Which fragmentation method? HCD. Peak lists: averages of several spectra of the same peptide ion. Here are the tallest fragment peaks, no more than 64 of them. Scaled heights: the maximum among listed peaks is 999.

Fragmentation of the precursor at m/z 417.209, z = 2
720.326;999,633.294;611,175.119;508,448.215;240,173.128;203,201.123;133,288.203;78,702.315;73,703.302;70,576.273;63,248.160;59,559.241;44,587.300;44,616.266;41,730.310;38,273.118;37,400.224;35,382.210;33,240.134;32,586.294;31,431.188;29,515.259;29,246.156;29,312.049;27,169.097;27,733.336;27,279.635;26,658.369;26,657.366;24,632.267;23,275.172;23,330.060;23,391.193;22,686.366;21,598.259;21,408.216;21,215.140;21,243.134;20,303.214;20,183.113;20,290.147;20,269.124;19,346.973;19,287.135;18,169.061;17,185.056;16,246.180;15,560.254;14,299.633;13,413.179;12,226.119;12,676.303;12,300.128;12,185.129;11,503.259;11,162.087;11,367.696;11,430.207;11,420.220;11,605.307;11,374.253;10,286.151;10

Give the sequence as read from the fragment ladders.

A precursor at m/z 417.209 with charge 2+ means a neutral mass of 832.403 Da.

y fragments, read from the C-terminus, starting with one water and one proton (19.018):
y1 175.119: +156.101 = R
y2 290.147: +115.028 = D
y3 391.193: +101.046 = T
y4 448.215: +57.022 = G
y5 576.273: +128.058 = Q
y6 633.294: +57.021 = G
y7 720.326: +87.032 = S
From the final y ion to the whole peptide (MH+): 113.08 = L/I

Peptide matched to the spectrum: ISGQGTDR, computed mass 832.404 Da. These steps cannot tell L from I.

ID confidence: very high, 99%
Marked peaks: {"a2": 173.128, "y1": 175.119, "b2-H2O": 183.113, "b2": 201.123, "b3-H2O": 240.134, "int. QGT-H2O": 269.124, "y2-NH3": 273.118, "y5-H2O 2+": 279.635, "int. QGT": 287.135, "y2": 290.147, "y3": 391.193, "y4-H2O": 430.207, "y4-NH3": 431.188, "y4": 448.215, "y5-NH3": 559.241, "y5-NH3 13C": 560.254, "y5": 576.273, "y6-NH3": 616.266, "y6": 633.294, "y7-H2O": 702.315, "y7-NH3": 703.302, "y7": 720.326}